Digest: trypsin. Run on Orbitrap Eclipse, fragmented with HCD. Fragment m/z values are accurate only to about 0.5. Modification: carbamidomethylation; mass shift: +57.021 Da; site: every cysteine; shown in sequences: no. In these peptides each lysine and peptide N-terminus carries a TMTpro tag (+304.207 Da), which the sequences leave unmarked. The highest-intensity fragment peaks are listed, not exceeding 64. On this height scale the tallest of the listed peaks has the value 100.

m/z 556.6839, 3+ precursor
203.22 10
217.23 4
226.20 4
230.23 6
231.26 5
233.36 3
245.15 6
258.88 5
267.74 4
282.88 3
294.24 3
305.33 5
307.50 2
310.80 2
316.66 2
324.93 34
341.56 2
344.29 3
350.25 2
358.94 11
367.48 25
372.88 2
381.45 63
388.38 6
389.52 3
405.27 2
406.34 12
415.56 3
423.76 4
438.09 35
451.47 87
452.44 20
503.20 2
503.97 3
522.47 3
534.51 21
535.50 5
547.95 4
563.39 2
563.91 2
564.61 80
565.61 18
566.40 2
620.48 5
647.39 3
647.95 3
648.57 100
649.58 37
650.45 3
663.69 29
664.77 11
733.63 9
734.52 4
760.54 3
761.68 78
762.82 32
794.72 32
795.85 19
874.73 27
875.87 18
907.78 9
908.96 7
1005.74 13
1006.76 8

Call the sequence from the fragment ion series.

In neutral form, the 3+ precursor at m/z 556.6839 has a mass of 1667.030 Da.

Beginning at water plus a proton (19.018), read the y ions from the C-terminus:
y1 451.47: +432.45 = K(+304.21)
y2 564.61: +113.14 = L/I
y3 663.69: +99.08 = V
y4 794.72: +131.03 = M
y5 907.78: +113.06 = L/I
Going from the last y ion to the whole peptide (MH+): 760.26 = an unread stretch

b series | from N-terminus | start H+ (1.007):
b1 406.34: +405.33 = T with the terminal +304.21
b2 534.51: +128.17 = Q
b3 648.57: +114.06 = N
b4 761.68: +113.11 = L/I
b5 874.73: +113.05 = L/I
b6 1005.74: +131.01 = M
Delta mass, final b ion to full peptide (MH+ minus water): 644.29 = an unread stretch

So the match is TQNIIMVLK, and its mass works out to 1667.030 Da. The steps do not tell L from I, so the letters chosen there are not shown by the ladders.

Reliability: firm, 99%
Labelled peaks: 451.47 = y1, 564.61 = y2, 282.88 = y2++, 663.69 = y3, 794.72 = y4, 907.78 = y5, 406.34 = b1, 534.51 = b2, 648.57 = b3, 324.93 = b3++, 761.68 = b4, 381.45 = b4++, 874.73 = b5, 438.09 = b5++, 1005.74 = b6, 620.48 = a3, 733.63 = a4, 452.44 = y1 iso1, 535.50 = b2 iso1, 565.61 = y2 iso1, 649.58 = b3 iso1, 664.77 = y3 iso1, 762.82 = b4 iso1, 795.85 = y4 iso1, 875.87 = b5 iso1, 1006.76 = b6 iso1